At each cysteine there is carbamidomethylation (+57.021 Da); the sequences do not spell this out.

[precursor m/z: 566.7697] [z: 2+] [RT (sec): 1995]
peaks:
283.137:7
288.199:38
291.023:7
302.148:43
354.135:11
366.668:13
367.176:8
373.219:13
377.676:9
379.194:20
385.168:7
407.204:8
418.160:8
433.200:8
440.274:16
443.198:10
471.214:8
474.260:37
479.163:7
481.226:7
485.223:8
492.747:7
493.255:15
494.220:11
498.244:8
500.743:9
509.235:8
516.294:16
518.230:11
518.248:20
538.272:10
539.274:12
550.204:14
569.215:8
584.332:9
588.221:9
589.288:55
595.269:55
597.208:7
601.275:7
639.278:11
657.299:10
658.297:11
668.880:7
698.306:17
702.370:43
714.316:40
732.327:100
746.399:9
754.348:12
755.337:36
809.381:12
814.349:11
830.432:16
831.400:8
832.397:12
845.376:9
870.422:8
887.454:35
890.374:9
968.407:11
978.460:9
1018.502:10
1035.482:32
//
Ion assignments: 379.194 is y3 +MTK; 494.220 is y4 +D; 595.269 is y5 +T; 732.327 is y6 +H; 366.668 is y6++; 831.400 is y7 +V; 978.460 is y8 +F; 1035.482 is y9 +G; 518.248 is y9++; 302.148 is b3 +PGF; 538.272 is b5 +VH; 754.348 is b7 +TD; 377.676 is b7++; 443.198 is b8++ +M; 714.316 is y6-H2O; 481.226 is y8-NH3++; 509.235 is y9-H2O++; 968.407 is b9-H2O; 354.135 is internal HTD
Proposed peptide: PGFVHTDMTK [firm]
PTMs: none
Formula: C50H77N13O15S
Calculated monoisotopic mass: 1131.5383 Da
Error: -11.9 ppm
Explained intensity: 40%
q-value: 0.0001
Measured neutral mass: 1131.525 Da
Termini: one end was not made by the enzyme
Stretches of unproven order: T9-K10

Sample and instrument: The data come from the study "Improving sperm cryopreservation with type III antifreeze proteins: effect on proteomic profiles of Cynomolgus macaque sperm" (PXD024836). Sample conditions: organism: Macaca fascicularis; material: sperm. Digestion protease: trypsin. Tandem mass spectra were obtained on timsTOF Pro.